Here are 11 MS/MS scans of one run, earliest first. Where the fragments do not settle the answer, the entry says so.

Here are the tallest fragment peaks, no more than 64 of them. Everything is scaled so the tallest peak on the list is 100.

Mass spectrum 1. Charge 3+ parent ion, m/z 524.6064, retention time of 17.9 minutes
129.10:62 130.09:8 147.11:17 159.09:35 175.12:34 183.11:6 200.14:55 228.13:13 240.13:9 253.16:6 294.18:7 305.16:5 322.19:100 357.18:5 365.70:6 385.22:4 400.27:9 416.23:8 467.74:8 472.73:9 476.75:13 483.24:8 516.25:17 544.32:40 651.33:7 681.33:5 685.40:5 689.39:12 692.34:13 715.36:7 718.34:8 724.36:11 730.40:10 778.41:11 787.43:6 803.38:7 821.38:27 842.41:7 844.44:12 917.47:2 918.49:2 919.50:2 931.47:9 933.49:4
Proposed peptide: KQQQQSGGWGSPRK (99%)
Mods: none
Elemental formula: C66H106N24O21
Theoretical neutral mass: 1570.7964 Da
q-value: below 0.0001
Order not fixed by the main ion series: K1-Q3, G10-S11, P12-R13
Annotated peaks:
129.10 62 y1-H2O
130.09 8 y1-NH3
147.11 17 y1
159.09 35 immonium W
175.12 34 ?
183.11 6 ?
200.14 55 ?
228.13 13 ?
240.13 9 b2-NH3
253.16 6 ?
294.18 7 ?
305.16 5 ?
322.19 100 ?
357.18 5 ?
365.70 6 y6²⁺
385.22 4 b3
400.27 9 y3
416.23 8 ?
467.74 8 ?
472.73 9 ?
476.75 13 ?
483.24 8 ?
516.25 17 ?
544.32 40 y5
651.33 7 ?
681.33 5 ?
685.40 5 ?
689.39 12 ?
692.34 13 ?
715.36 7 ?
718.34 8 ?
724.36 11 ?
730.40 10 y6
778.41 11 ?
787.43 6 y7
803.38 7 ?
821.38 27 ?
842.41 7 b8
844.44 12 y8
917.47 2 ?
918.49 2 ?
919.50 2 ?
931.47 9 y9
933.49 4 ?

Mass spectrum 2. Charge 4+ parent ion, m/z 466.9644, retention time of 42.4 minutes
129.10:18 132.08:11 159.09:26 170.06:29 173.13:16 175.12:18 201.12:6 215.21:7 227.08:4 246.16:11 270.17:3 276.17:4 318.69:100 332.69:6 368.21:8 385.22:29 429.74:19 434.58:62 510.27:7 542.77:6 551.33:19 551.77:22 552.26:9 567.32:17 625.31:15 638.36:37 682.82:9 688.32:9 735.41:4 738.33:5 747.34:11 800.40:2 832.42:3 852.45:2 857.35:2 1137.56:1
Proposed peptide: WGQEDFEDNRHLYR (90%)
Mods: none
Elemental formula: C82H113N25O26
Theoretical neutral mass: 1863.8289 Da
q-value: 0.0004
Protein: DEP domain-containing protein 1B (Depdc1b, Q8BH88)
Order not fixed by the main ion series: W1-Q3, E7-D8, N9-Y13
Annotated peaks:
129.10 18 ?
132.08 11 ?
159.09 26 immonium W
170.06 29 ?
173.13 16 ?
175.12 18 y1
201.12 6 ?
215.21 7 ?
227.08 4 ?
246.16 11 ?
270.17 3 ?
276.17 4 ?
318.69 100 ?
332.69 6 ?
368.21 8 ?
385.22 29 ?
429.74 19 y6²⁺
434.58 62 ?
510.27 7 ?
542.77 6 y8-H2O²⁺
551.33 19 ?
551.77 22 y8²⁺
552.26 9 ?
567.32 17 ?
625.31 15 y9²⁺
638.36 37 ?
682.82 9 y10²⁺
688.32 9 ?
735.41 4 ?
738.33 5 y11-H2O²⁺
747.34 11 y11²⁺
800.40 2 ?
832.42 3 ?
852.45 2 ?
857.35 2 ?
1137.56 1 ?

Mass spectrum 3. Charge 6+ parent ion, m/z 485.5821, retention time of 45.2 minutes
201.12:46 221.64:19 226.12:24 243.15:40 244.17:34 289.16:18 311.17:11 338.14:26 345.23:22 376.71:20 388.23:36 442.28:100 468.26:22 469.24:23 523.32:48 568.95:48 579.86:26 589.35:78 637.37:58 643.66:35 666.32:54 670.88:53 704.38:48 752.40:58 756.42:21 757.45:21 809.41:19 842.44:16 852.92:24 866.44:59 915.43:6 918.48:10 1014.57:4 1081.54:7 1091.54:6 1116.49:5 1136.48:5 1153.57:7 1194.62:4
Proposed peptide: SLEAHLSAGPQLSNGHRPNTHDFPLGR (90%)
Mods: none
Elemental formula: C125H194N42O39
Theoretical neutral mass: 2907.4488 Da
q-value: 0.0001
Protein: Krueppel-like factor 4 (Klf4, Q60793)
Order not fixed by the main ion series: S1-L2, E3-G9, P10-Q11, S13-R17, P18-H21, L25-R27
Annotated peaks:
201.12 46 b2
221.64 19 y4²⁺
226.12 24 int PQ
243.15 40 ?
244.17 34 ?
289.16 18 ?
311.17 11 ?
338.14 26 int EAH
345.23 22 y3
376.71 20 ?
388.23 36 ?
442.28 100 y4
468.26 22 ?
469.24 23 ?
523.32 48 ?
568.95 48 y15³⁺
579.86 26 ?
589.35 78 y5
637.37 58 ?
643.66 35 ?
666.32 54 ?
670.88 53 ?
704.38 48 y6
752.40 58 ?
756.42 21 ?
757.45 21 ?
809.41 19 ?
842.44 16 ?
852.92 24 y15²⁺
866.44 59 b9
915.43 6 ?
918.48 10 ?
1014.57 4 ?
1081.54 7 ?
1091.54 6 b11
1116.49 5 ?
1136.48 5 ?
1153.57 7 y10
1194.62 4 ?

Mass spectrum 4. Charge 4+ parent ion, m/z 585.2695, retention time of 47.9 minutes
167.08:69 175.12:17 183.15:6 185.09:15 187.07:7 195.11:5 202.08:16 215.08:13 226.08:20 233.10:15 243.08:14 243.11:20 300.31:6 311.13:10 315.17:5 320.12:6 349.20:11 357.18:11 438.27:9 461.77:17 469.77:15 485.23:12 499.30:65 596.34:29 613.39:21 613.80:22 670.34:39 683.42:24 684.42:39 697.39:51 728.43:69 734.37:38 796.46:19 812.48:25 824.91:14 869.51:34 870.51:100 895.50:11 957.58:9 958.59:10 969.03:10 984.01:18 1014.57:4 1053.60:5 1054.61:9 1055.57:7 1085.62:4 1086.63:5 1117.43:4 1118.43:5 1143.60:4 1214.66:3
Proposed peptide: EMENGEFDDKEAFVTSAYKK (90%)
Mods: none
Elemental formula: C102H152N24O37S
Theoretical neutral mass: 2337.0471 Da
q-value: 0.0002
Protein: Nuclear speckle splicing regulatory protein 1 (Nsrp1, Q5NCR9)
Order not fixed by the main ion series: E1-E6, F7-K10, A12-F13, S16-A17, Y18-K20
Annotated peaks:
167.08 69 ?
175.12 17 ?
183.15 6 ?
185.09 15 ?
187.07 7 ?
195.11 5 ?
202.08 16 ?
215.08 13 ?
226.08 20 ?
233.10 15 a2
243.08 14 b2-H2O
243.11 20 ?
300.31 6 ?
311.13 10 ?
315.17 5 ?
320.12 6 ?
349.20 11 y6²⁺
357.18 11 ?
438.27 9 y3
461.77 17 ?
469.77 15 ?
485.23 12 ?
499.30 65 ?
596.34 29 y5
613.39 21 ?
613.80 22 ?
670.34 39 ?
683.42 24 ?
684.42 39 ?
697.39 51 y6
728.43 69 ?
734.37 38 ?
796.46 19 y7
812.48 25 ?
824.91 14 y14²⁺
869.51 34 ?
870.51 100 ?
895.50 11 ?
957.58 9 ?
958.59 10 ?
969.03 10 ?
984.01 18 ?
1014.57 4 y9
1053.60 5 ?
1054.61 9 ?
1055.57 7 ?
1085.62 4 ?
1086.63 5 ?
1117.43 4 ?
1118.43 5 ?
1143.60 4 y10
1214.66 3 ?

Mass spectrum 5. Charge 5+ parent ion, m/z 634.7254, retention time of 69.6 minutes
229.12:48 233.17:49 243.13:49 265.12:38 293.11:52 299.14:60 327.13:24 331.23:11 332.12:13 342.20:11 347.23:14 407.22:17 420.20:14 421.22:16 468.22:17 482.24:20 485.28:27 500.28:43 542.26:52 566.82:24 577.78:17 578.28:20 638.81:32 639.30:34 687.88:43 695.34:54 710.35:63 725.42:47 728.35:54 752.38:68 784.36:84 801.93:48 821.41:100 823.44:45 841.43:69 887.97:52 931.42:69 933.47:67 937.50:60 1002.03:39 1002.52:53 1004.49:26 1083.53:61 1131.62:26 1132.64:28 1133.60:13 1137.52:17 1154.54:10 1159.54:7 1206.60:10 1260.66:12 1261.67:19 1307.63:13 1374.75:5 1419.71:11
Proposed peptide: GRWPGSSLYYEVEILSHDNKSQLYTVK (90%)
Mods: none
Elemental formula: C144H217N37O44
Theoretical neutral mass: 3168.5880 Da
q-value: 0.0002
Protein: Delta(14)-sterol reductase LBR (Lbr, Q3U9G9)
Order not fixed by the main ion series: G1-S7, S16-Y24, T25-K27
Annotated peaks:
229.12 48 ?
233.17 49 ?
243.13 49 ?
265.12 38 ?
293.11 52 ?
299.14 60 ?
327.13 24 ?
331.23 11 ?
332.12 13 ?
342.20 11 int VEI
347.23 14 y3
407.22 17 ?
420.20 14 ?
421.22 16 b8²⁺
468.22 17 ?
482.24 20 ?
485.28 27 ?
500.28 43 ?
542.26 52 ?
566.82 24 ?
577.78 17 ?
578.28 20 ?
638.81 32 ?
639.30 34 ?
687.88 43 ?
695.34 54 ?
710.35 63 y12²⁺
725.42 47 ?
728.35 54 b7
752.38 68 ?
784.36 84 ?
801.93 48 ?
821.41 100 ?
823.44 45 y14²⁺
841.43 69 b8
887.97 52 y15²⁺
931.42 69 ?
933.47 67 ?
937.50 60 y16²⁺
1002.03 39 y17²⁺
1002.52 53 y17²⁺ isotope
1004.49 26 b9
1083.53 61 ?
1131.62 26 ?
1132.64 28 ?
1133.60 13 ?
1137.52 17 ?
1154.54 10 ?
1159.54 7 ?
1206.60 10 ?
1260.66 12 ?
1261.67 19 ?
1307.63 13 ?
1374.75 5 ?
1419.71 11 y12

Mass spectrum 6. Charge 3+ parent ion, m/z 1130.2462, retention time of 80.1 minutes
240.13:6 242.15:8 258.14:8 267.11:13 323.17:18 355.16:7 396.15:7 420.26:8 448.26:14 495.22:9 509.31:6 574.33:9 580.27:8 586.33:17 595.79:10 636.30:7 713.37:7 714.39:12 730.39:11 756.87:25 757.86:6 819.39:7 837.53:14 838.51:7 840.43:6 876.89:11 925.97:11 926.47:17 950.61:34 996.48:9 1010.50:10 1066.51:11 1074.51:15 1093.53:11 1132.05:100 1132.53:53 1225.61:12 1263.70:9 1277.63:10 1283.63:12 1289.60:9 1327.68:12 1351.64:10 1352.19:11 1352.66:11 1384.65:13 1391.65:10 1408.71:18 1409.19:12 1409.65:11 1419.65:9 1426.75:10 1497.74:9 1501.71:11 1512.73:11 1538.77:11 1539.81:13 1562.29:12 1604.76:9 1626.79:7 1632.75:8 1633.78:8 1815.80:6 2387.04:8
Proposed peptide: HEEVKELYQRLPAGAEPYEFVSLEWLQK (60%)
Annotated peaks:
240.13 6 ?
242.15 8 ?
258.14 8 y2-NH3
267.11 13 b2
323.17 18 ?
355.16 7 ?
396.15 7 b3
420.26 8 ?
448.26 14 ?
495.22 9 b4
509.31 6 ?
574.33 9 y4
580.27 8 ?
586.33 17 ?
595.79 10 ?
636.30 7 ?
713.37 7 b11²⁺
714.39 12 ?
730.39 11 ?
756.87 25 ?
757.86 6 ?
819.39 7 ?
837.53 14 ?
838.51 7 ?
840.43 6 ?
876.89 11 ?
925.97 11 b16²⁺
926.47 17 b16²⁺ isotope
950.61 34 ?
996.48 9 ?
1010.50 10 b8-H2O
1066.51 11 ?
1074.51 15 ?
1093.53 11 ?
1132.05 100 ?
1132.53 53 ?
1225.61 12 ?
1263.70 9 ?
1277.63 10 ?
1283.63 12 ?
1289.60 9 ?
1327.68 12 ?
1351.64 10 ?
1352.19 11 ?
1352.66 11 ?
1384.65 13 ?
1391.65 10 ?
1408.71 18 b11-NH3
1409.19 12 ?
1409.65 11 ?
1419.65 9 ?
1426.75 10 ?
1497.74 9 ?
1501.71 11 ?
1512.73 11 ?
1538.77 11 y12
1539.81 13 ?
1562.29 12 ?
1604.76 9 ?
1626.79 7 ?
1632.75 8 ?
1633.78 8 ?
1815.80 6 ?
2387.04 8 ?

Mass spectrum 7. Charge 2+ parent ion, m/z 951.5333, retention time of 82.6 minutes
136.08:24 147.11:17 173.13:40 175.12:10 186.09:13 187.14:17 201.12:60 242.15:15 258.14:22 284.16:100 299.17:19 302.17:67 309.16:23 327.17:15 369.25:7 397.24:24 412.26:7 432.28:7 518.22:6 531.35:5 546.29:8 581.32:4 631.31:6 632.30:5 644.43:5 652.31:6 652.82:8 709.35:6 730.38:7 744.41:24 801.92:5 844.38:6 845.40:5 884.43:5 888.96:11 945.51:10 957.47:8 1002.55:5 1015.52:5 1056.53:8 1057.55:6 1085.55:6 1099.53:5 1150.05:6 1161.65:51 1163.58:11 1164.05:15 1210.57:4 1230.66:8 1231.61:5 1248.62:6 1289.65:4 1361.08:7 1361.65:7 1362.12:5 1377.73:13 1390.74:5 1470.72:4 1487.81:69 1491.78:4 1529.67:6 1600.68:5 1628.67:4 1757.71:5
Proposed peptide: TVTIPTQPYQEIVTALK (99%)
Mods: none
Elemental formula: C87H144N20O27
Theoretical neutral mass: 1901.0510 Da
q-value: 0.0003
Protein: Wings apart-like protein homolog (Wapl, Q65Z40)
Order not fixed by the main ion series: T1-V2, P5-Q7, P8-E11, T14-L16
Annotated peaks:
136.08 24 immonium Y
147.11 17 y1
173.13 40 a2
175.12 10 ?
186.09 13 ?
187.14 17 ?
201.12 60 b2
242.15 15 ?
258.14 22 ?
284.16 100 b3-H2O
299.17 19 ?
302.17 67 b3
309.16 23 int PTQ-H2O
327.17 15 int PTQ
369.25 7 ?
397.24 24 b4-H2O
412.26 7 ?
432.28 7 y4
518.22 6 int PYQE
531.35 5 y5
546.29 8 ?
581.32 4 ?
631.31 6 int PYQEI
632.30 5 ?
644.43 5 y6
652.31 6 ?
652.82 8 ?
709.35 6 ?
730.38 7 int PYQEIV
744.41 24 y13²⁺
801.92 5 ?
844.38 6 ?
845.40 5 ?
884.43 5 ?
888.96 11 ?
945.51 10 ?
957.47 8 ?
1002.55 5 ?
1015.52 5 ?
1056.53 8 ?
1057.55 6 ?
1085.55 6 ?
1099.53 5 ?
1150.05 6 ?
1161.65 51 y10
1163.58 11 ?
1164.05 15 ?
1210.57 4 ?
1230.66 8 ?
1231.61 5 ?
1248.62 6 ?
1289.65 4 ?
1361.08 7 ?
1361.65 7 ?
1362.12 5 ?
1377.73 13 ?
1390.74 5 ?
1470.72 4 ?
1487.81 69 y13
1491.78 4 ?
1529.67 6 ?
1600.68 5 ?
1628.67 4 ?
1757.71 5 ?

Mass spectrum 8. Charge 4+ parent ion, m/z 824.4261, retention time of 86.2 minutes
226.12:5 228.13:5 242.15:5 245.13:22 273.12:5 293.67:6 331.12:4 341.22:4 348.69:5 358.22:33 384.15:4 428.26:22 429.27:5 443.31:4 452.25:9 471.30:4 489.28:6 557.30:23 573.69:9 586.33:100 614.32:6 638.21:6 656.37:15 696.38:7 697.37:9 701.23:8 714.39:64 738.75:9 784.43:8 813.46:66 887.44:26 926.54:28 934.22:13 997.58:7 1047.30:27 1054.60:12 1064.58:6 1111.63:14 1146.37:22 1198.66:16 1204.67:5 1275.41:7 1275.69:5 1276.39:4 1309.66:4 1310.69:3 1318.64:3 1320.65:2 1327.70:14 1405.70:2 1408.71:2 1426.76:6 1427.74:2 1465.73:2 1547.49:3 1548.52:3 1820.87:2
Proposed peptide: MLLLPSAAEGQGTAITHALTSASSVCQVEPVGR (90%)
Mods: none
Elemental formula: C140H236N40O47S2
Theoretical neutral mass: 3293.6748 Da
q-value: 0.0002
Protein: DnaJ homolog subfamily C member 2 (Dnajc2, P54103)
Order not fixed by the main ion series: M1-L2, P5-S6, A7-T20, S21-V25, P30-R33
Annotated peaks:
226.12 5 ?
228.13 5 ?
242.15 5 ?
245.13 22 b2
273.12 5 ?
293.67 6 ?
331.12 4 ?
341.22 4 ?
348.69 5 ?
358.22 33 b3
384.15 4 ?
428.26 22 y4
429.27 5 ?
443.31 4 a4
452.25 9 ?
471.30 4 b4
489.28 6 ?
557.30 23 y5
573.69 9 ?
586.33 100 ?
614.32 6 ?
638.21 6 ?
656.37 15 y6
696.38 7 ?
697.37 9 ?
701.23 8 ?
714.39 64 ?
738.75 9 ?
784.43 8 y7
813.46 66 ?
887.44 26 y8
926.54 28 ?
934.22 13 ?
997.58 7 ?
1047.30 27 ?
1054.60 12 ?
1064.58 6 ?
1111.63 14 ?
1146.37 22 ?
1198.66 16 ?
1204.67 5 ?
1275.41 7 ?
1275.69 5 ?
1276.39 4 ?
1309.66 4 ?
1310.69 3 ?
1318.64 3 y13
1320.65 2 y27²⁺
1327.70 14 ?
1405.70 2 ?
1408.71 2 ?
1426.76 6 ?
1427.74 2 ?
1465.73 2 ?
1547.49 3 ?
1548.52 3 ?
1820.87 2 ?

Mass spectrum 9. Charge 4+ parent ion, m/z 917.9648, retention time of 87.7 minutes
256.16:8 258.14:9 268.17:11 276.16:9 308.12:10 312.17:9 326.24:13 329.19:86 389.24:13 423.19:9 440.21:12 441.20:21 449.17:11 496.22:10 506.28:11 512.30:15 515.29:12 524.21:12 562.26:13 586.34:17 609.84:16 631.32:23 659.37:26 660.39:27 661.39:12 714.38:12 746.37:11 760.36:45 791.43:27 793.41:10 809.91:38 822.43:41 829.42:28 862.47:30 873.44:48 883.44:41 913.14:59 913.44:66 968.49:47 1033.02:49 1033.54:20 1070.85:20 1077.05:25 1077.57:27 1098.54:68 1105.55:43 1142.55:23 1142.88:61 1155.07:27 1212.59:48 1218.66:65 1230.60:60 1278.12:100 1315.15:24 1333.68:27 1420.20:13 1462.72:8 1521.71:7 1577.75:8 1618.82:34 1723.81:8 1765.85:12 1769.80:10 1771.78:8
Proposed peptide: VLIVDWDVHHGQGTQFIFDQDPSVLYFSIHR (90%)
Mods: none
Elemental formula: C171H246N44O47
Theoretical neutral mass: 3667.8212 Da
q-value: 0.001
Protein: Protein deacetylase HDAC6 (Hdac6, Q9Z2V5)
Order not fixed by the main ion series: V1-I3, V4-H9, H10-Q20, P22-L25, S28-I29, H30-R31
Annotated peaks:
256.16 8 ?
258.14 9 ?
268.17 11 ?
276.16 9 ?
308.12 10 ?
312.17 9 y2
326.24 13 b3
329.19 86 ?
389.24 13 ?
423.19 9 ?
440.21 12 ?
441.20 21 ?
449.17 11 ?
496.22 10 ?
506.28 11 ?
512.30 15 y4
515.29 12 ?
524.21 12 ?
562.26 13 ?
586.34 17 ?
609.84 16 y10²⁺
631.32 23 ?
659.37 26 y5
660.39 27 ?
661.39 12 ?
714.38 12 ?
746.37 11 ?
760.36 45 ?
791.43 27 ?
793.41 10 ?
809.91 38 ?
822.43 41 y6
829.42 28 ?
862.47 30 ?
873.44 48 ?
883.44 41 ?
913.14 59 ?
913.44 66 precursor-H2O⁴⁺
968.49 47 ?
1033.02 49 ?
1033.54 20 ?
1070.85 20 ?
1077.05 25 ?
1077.57 27 b9
1098.54 68 y18-NH3²⁺
1105.55 43 ?
1142.55 23 ?
1142.88 61 ?
1155.07 27 ?
1212.59 48 ?
1218.66 65 y10
1230.60 60 ?
1278.12 100 ?
1315.15 24 ?
1333.68 27 y11
1420.20 13 ?
1462.72 8 ?
1521.71 7 ?
1577.75 8 ?
1618.82 34 ?
1723.81 8 ?
1765.85 12 ?
1769.80 10 ?
1771.78 8 ?
Probably co-isolated: QLTDMGFPREPAEEALKSNSMNLDQAMSALLEK (4+, m/z 916.94): y2 (276.16), y3 (389.24), y6 (660.39), y7 (791.43), y8 (862.47), y10 (1105.55)

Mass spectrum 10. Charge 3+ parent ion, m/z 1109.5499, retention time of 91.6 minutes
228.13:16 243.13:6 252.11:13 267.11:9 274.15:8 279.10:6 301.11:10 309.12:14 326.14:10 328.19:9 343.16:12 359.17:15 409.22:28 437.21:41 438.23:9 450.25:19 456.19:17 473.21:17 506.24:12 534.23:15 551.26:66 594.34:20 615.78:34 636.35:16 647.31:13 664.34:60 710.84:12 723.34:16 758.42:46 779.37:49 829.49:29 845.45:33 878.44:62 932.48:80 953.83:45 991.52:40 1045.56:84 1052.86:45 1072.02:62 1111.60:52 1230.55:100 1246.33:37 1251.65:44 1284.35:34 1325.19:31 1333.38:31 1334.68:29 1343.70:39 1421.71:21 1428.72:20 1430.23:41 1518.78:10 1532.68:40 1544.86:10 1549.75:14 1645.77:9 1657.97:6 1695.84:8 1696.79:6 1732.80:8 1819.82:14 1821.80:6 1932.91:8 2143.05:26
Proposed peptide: GNPGFSGLNLNIPILSSLGSSAPSEGHASDFQR (90%)
Mods: none
Elemental formula: C144H224N42O49
Theoretical neutral mass: 3325.6327 Da
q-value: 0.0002
Protein: Regulation of nuclear pre-mRNA domain-containing protein 2 (Rprd2, Q6NXI6)
Order not fixed by the main ion series: G1-G4, S6-I12, P13-I14, G19-A22, P23-H27, A28-D30, F31-R33
Annotated peaks:
228.13 16 ?
243.13 6 ?
252.11 13 ?
267.11 9 ?
274.15 8 ?
279.10 6 ?
301.11 10 ?
309.12 14 b4-NH3
326.14 10 b4
328.19 9 ?
343.16 12 int SSAP
359.17 15 ?
409.22 28 ?
437.21 41 ?
438.23 9 ?
450.25 19 y3
456.19 17 b5-NH3
473.21 17 b5
506.24 12 ?
534.23 15 ?
551.26 66 ?
594.34 20 ?
615.78 34 y11²⁺
636.35 16 ?
647.31 13 ?
664.34 60 ?
710.84 12 ?
723.34 16 y6
758.42 46 ?
779.37 49 ?
829.49 29 ?
845.45 33 ?
878.44 62 ?
932.48 80 ?
953.83 45 ?
991.52 40 ?
1045.56 84 ?
1052.86 45 ?
1072.02 62 y21²⁺
1111.60 52 ?
1230.55 100 y11
1246.33 37 ?
1251.65 44 ?
1284.35 34 ?
1325.19 31 ?
1333.38 31 ?
1334.68 29 ?
1343.70 39 ?
1421.71 21 ?
1428.72 20 ?
1430.23 41 b30-H2O²⁺
1518.78 10 ?
1532.68 40 y15
1544.86 10 ?
1549.75 14 ?
1645.77 9 y16
1657.97 6 ?
1695.84 8 ?
1696.79 6 ?
1732.80 8 y17
1819.82 14 y18
1821.80 6 ?
1932.91 8 y19
2143.05 26 y21

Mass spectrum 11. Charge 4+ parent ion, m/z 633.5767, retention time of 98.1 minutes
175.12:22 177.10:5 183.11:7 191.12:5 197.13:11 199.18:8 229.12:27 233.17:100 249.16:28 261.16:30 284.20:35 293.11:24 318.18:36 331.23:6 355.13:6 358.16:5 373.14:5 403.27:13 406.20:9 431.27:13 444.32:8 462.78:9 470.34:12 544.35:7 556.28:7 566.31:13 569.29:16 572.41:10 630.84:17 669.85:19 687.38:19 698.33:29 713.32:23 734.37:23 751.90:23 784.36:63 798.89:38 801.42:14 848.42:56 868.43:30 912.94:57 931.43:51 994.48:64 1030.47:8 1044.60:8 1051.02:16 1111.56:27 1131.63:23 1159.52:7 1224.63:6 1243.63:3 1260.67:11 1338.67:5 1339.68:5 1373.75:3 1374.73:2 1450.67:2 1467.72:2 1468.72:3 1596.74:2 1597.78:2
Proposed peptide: FLGLLYEVEENIDKAVECYKR (99%)
Mods: none
Elemental formula: C115H179N27O35S
Theoretical neutral mass: 2530.2778 Da
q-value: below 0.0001
Protein: E3 SUMO-protein ligase RanBP2 (Ranbp2, Q9ERU9)
Order not fixed by the main ion series: F1-L2, D13-K14, A15-V16, C18-K20
Annotated peaks:
175.12 22 y1
177.10 5 ?
183.11 7 ?
191.12 5 ?
197.13 11 ?
199.18 8 ?
229.12 27 int EV
233.17 100 a2
249.16 28 ?
261.16 30 b2
284.20 35 int LGL
293.11 24 int YE
318.18 36 b3
331.23 6 ?
355.13 6 int EEN-H2O
358.16 5 int EVE
373.14 5 int EEN
403.27 13 a4
406.20 9 int LYE
431.27 13 b4
444.32 8 ?
462.78 9 ?
470.34 12 ?
544.35 7 b5
556.28 7 y9²⁺
566.31 13 ?
569.29 16 y4
572.41 10 ?
630.84 17 ?
669.85 19 y11²⁺
687.38 19 ?
698.33 29 y5
713.32 23 ?
734.37 23 y12²⁺
751.90 23 ?
784.36 63 ?
798.89 38 y13²⁺
801.42 14 ?
848.42 56 y14²⁺
868.43 30 y7
912.94 57 y15²⁺
931.43 51 ?
994.48 64 y16²⁺
1030.47 8 ?
1044.60 8 ?
1051.02 16 y17²⁺
1111.56 27 y9
1131.63 23 ?
1159.52 7 ?
1224.63 6 y10
1243.63 3 ?
1260.67 11 ?
1338.67 5 y11
1339.68 5 y11 isotope
1373.75 3 ?
1374.73 2 ?
1450.67 2 ?
1467.72 2 y12
1468.72 3 y12 isotope
1596.74 2 ?
1597.78 2 ?

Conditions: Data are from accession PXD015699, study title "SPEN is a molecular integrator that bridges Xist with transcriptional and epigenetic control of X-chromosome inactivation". The specimen is from Mus musculus. Sample details: material: nuclear extract; extract: GFP-trap immunoprecipitate. The digest was prepared with trypsin. Tandem mass spectra were obtained on Q Exactive HF-X by means of HCD fragmentation.